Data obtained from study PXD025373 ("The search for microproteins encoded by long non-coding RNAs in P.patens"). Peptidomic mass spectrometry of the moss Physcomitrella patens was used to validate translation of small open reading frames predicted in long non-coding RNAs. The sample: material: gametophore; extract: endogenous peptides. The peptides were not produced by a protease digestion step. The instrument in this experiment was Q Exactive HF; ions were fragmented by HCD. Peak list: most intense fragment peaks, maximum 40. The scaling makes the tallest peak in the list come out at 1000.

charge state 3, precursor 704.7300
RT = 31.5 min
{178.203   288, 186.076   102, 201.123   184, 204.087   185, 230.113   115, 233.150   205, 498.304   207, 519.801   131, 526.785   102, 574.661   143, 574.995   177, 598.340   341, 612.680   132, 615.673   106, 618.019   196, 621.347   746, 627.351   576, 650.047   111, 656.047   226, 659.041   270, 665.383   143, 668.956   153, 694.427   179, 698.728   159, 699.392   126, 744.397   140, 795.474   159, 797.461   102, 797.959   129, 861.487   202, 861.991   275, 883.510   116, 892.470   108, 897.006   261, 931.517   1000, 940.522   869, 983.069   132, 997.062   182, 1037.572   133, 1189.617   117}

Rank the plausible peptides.
* RIVEPVTKDVQRTAQASIT (firm)

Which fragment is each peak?
y2 +IT	233.150
y11	1189.617
b4	498.304
b6 +PV	694.427
b7 +T	795.474
b9^2 +KD	519.801
b14^2	797.461
b15^2 +Q	861.487
b16^2 +A	897.006
b17^2 +S	940.522
b18^2 +I	997.062
b17-H2O^2	931.517
precursor-H2O^3	698.728
VT internal	201.123
b14^2+i	797.959
b15^2+i	861.991

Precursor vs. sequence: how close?
The error is -0.8 ppm relative to the theoretical m/z of 704.7306.

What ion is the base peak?
m/z: 931.517 | Ion: b17-H2O^2 | Description: the first 17 residues (RIVEPVTKDVQRTAQAS), charge 2+ after loss of water

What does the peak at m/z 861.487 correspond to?
That peak, m/z 861.487, is b15^2: the first 15 residues (RIVEPVTKDVQRTAQ), charge 2+.